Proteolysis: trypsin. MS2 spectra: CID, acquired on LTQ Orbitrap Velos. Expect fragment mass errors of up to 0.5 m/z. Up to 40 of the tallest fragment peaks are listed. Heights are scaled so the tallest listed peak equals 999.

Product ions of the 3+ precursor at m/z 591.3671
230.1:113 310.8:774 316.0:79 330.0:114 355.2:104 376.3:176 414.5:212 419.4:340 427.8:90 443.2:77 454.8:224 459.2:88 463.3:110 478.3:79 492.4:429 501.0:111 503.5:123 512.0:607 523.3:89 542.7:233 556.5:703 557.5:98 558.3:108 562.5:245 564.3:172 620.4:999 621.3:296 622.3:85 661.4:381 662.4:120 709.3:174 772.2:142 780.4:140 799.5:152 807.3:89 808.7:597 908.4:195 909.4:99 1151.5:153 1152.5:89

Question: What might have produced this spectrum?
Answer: [+229.1629]-AK[+229.1629]PVEQPTSK[+229.1629]
Estimated probability: 99%

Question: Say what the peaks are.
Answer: y1 at 376.3, y2 at 463.3, y3 at 564.3, y4 at 661.4, y8^2+ at 558.3, b2^2+ at 330.0, b4^2+ at 427.8, b5^2+ at 492.4, b6^2+ at 556.5, y4 isotope at 662.4

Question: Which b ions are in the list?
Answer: b2, b4, b5 and b6.

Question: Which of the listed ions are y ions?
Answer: y1, y2, y3, y4 and y8.